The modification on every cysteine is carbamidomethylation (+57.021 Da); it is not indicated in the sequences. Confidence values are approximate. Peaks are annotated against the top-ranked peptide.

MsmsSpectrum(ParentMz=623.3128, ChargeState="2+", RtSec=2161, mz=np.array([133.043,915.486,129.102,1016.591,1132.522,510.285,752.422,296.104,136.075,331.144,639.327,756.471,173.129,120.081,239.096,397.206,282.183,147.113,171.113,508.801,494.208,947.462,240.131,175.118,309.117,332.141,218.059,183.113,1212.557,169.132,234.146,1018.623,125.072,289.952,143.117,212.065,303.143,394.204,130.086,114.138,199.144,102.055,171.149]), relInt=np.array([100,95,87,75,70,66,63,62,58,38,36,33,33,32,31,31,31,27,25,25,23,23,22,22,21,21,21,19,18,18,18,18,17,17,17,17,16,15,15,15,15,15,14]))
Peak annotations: y1 +K at 147.113; y2 +S at 234.146; y3 +Y at 397.206; y4 +I at 510.285; y5 +E at 639.327; y6 +L at 752.422; y7 +Y at 915.486; y9 +GC at 1132.522; b2 +LG at 171.113; b3 +C at 331.144; b4 +Y at 494.208; y1-H2O at 129.102; y1-NH3 at 130.086; a2 at 143.117; a3 at 303.143; int GC at 218.059; Imm-E at 102.055; Imm-C(cam) at 133.043; Imm-Y at 136.075
Best match: LGCYLEIYSK, 99%
Calculated mass: 1244.6111 Da; Precursor mass error: -0.1 ppm; Bond coverage: 9 of 9; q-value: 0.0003; From protein: Uncharacterized FAD-linked oxidoreductase YvdP (yvdP, O06997); Measured neutral mass: 1244.611 Da; Residues the ladder does not order: none

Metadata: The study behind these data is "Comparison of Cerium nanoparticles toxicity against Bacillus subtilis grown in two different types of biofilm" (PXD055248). The sample originates from Bacillus subtilis. Sample details: strain: NCIB3610. Digested with trypsin. Analysis was carried out on Q Exactive.